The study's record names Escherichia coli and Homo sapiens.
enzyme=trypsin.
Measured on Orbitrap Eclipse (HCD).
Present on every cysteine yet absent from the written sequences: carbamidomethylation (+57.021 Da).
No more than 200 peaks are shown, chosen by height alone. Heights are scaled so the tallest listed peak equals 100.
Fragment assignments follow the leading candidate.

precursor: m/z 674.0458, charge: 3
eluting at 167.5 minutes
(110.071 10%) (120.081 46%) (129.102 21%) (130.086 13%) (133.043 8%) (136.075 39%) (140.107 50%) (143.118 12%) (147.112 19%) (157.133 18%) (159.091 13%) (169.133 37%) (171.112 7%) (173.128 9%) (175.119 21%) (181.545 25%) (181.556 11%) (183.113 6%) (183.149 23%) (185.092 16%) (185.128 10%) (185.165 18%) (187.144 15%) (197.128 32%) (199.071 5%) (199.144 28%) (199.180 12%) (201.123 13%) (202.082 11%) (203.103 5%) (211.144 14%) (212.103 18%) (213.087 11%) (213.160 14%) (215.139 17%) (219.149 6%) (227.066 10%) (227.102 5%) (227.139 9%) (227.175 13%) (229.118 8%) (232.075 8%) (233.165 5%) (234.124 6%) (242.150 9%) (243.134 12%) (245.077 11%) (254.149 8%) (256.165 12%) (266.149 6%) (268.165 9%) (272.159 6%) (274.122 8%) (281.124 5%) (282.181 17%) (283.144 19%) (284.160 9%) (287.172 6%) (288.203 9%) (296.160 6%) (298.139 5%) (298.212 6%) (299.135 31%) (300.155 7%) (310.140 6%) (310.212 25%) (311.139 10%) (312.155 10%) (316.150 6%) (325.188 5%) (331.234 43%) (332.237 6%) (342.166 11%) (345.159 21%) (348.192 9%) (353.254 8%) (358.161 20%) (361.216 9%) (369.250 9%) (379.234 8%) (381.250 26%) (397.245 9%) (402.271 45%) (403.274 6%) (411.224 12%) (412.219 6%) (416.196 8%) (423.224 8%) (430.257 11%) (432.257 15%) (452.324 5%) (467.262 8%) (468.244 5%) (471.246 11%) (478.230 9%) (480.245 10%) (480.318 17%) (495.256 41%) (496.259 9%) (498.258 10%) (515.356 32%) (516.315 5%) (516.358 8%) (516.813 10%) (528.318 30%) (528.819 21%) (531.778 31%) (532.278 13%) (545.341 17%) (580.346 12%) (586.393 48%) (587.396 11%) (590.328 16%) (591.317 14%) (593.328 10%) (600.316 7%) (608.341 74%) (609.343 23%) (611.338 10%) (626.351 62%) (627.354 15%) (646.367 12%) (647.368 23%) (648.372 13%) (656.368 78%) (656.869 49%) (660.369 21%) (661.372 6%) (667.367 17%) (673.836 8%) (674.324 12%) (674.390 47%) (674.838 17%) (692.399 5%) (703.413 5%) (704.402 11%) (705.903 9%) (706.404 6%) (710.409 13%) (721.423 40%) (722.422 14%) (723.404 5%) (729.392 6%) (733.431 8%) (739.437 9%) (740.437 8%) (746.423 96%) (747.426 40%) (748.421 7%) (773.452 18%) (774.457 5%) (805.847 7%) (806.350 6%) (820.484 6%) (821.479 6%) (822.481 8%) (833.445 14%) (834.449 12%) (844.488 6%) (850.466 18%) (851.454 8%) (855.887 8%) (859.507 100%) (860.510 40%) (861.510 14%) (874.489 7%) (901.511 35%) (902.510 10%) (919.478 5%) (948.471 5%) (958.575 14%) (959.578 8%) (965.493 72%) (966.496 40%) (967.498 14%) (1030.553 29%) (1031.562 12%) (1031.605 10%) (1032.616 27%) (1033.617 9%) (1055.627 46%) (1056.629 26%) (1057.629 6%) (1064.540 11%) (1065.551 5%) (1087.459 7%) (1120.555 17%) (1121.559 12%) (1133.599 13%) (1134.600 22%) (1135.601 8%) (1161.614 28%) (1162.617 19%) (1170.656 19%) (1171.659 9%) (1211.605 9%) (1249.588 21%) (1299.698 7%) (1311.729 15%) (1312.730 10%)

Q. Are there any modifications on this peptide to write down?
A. Yes. On the peptide: propionylation on K17.

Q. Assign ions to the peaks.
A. 859.507 y7 | 746.423 y6 | 608.341 b6 | 965.493 b9 | 586.393 y5 | 1055.627 y9 | 402.271 y3 | 331.234 y2 | 495.256 b5 | 966.496 b9 13C | 721.423 b7 | 747.426 y6 13C | 860.510 y7 13C | 515.356 y4 | 299.135 b3 | 528.318 y9^2+ | 1161.614 b11 | 1056.629 y9 13C | 310.212 PVL internal | 609.343 b6 13C | 528.819 y9^2+ 13C | 129.102 y1-H2O | 345.159 LCA internal | 358.161 LED internal | 1162.617 b11 13C | 1170.656 y10 | 147.112 y1 | 212.103 b2 | 850.466 b8 | 667.367 PVLLED internal | 590.328 b6-H2O | 722.422 b7 13C | 591.317 b6-NH3 | 833.445 b8-NH3 | 967.498 b9 13C2 | 861.510 y7 13C2 | 958.575 y8 | 130.086 y1-NH3 | 580.346 a6 | 256.165 ALA internal | 834.449 b8-NH3 13C | 471.246 LLED internal | 704.402 b7-NH3 | 430.257 y7^2+ | 587.396 y5 13C | 312.155 DPV internal | 369.250 LAK[+56.0262] internal | 478.230 b5-NH3 | 397.245 SPVL internal | 284.160 SPV internal | 496.259 b5 13C | 1171.659 y10 13C | 516.358 y4 13C | 467.262 a5 | 133.043 imm(C(cam)) | 959.578 y8 13C | 416.196 CALA internal | 1299.698 y11 | 266.149 SPV-H2O internal | 403.274 y3 13C | 729.392 y6-NH3 | 332.237 y2 13C | 1057.629 y9 13C2 | 281.124 b3-H2O | 703.413 b7-H2O | 948.471 b9-NH3

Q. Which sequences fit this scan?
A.
* PNSPVLLEDPVLCALAK[+56.0262]K [0.90]

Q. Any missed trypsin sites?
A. The peptide contains none.

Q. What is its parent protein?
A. Aldo-keto reductase family 1 member C1 (AKR1C1, Q04828, Homo sapiens), residues 230 to 247 (other genes whose proteins hold it: 3).

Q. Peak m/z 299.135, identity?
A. The peak at m/z 299.135 is b3: the first 3 residues (PNS), charge 1+.

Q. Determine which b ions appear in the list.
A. b2, b3, b5, b6, b7, b8, b9 and b11.